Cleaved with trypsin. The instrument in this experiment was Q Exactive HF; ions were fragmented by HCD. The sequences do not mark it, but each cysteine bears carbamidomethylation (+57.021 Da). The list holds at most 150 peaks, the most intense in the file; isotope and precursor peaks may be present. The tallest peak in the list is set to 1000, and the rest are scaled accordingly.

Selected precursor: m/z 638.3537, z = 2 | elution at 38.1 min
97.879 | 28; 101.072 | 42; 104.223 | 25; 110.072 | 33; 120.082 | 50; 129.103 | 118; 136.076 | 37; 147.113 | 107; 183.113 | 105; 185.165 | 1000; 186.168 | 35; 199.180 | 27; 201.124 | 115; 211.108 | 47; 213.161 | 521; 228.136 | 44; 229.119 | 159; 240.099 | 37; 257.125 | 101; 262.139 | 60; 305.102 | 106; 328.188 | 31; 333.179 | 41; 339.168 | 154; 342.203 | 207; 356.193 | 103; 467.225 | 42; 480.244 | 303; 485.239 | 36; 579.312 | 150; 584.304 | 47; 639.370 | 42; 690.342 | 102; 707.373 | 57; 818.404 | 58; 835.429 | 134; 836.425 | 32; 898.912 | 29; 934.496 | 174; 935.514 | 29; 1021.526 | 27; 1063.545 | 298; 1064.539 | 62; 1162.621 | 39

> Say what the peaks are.
147.113 y(1), 262.139 y(2), 333.179 y(3), 480.244 y(4), 579.312 y(5), 707.373 y(6), 835.429 y(7), 934.496 y(8), 1063.545 y(9), 1162.621 y(10), 213.161 b(2), 342.203 b(3), 129.103 y(1)-H2O, 690.342 y(6)-NH3, 818.404 y(7)-NH3, 185.165 a(2), 201.124 VE-CO internal, 211.108 VE-H2O internal, 228.136 VQ internal, 229.119 VE internal, 257.125 QQ internal, 328.188 VEV internal, 356.193 VQQ internal, 485.239 EVQQ internal, 101.072 imm. Q, 120.082 imm. F, 186.168 a(2) M+1, 836.425 y(7) M+1, 1064.539 y(9) M+1

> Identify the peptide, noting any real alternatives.
IVEVQQVFADK (0.99)

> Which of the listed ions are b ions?
b2 and b3.

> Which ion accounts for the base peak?
m/z 185.165, ion a(2), the first 2 residues (IV), charge 1+, minus CO.